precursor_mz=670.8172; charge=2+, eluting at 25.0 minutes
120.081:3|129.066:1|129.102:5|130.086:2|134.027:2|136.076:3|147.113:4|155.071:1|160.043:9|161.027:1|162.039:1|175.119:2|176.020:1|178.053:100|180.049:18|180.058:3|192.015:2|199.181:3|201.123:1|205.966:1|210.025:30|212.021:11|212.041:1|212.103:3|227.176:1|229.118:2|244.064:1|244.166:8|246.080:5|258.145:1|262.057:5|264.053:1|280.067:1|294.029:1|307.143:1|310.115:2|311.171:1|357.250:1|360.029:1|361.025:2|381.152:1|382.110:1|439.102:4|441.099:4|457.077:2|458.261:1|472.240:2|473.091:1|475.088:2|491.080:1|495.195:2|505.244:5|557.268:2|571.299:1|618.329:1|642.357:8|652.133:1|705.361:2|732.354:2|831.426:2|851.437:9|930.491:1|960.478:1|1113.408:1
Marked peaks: 129.102 [y1-H2O] | 130.086 [y1-NH3] | 136.076 [imm. Y] | 147.113 [y1] | 201.123 [a2] | 229.118 [b2] | 307.143 [y2] | 505.244 [y4] | 618.329 [y5] | 705.361 [y6]
Proposed peptide: IDENYSLPTC(+57.02)K isolated at M+1
ID confidence: favoured
Alternatives: nothing close
Precursor neutral mass: 1339.620 Da (M+1 peak)

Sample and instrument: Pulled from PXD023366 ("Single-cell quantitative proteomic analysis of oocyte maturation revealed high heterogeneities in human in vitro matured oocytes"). The material is from Homo sapiens. Single oocytes lysed in RapiGest, reduced with DTT, alkylated with iodoacetamide, digested with trypsin, desalted on StageTips; label-free LC-MS/MS on a Q Exactive HF. Recorded for this sample: material: oocyte (single cell); time: germinal vesicle stage; treatment: none (immature). Protein cleavage by trypsin. Fragment spectra were generated by HCD and measured on Q Exactive HF.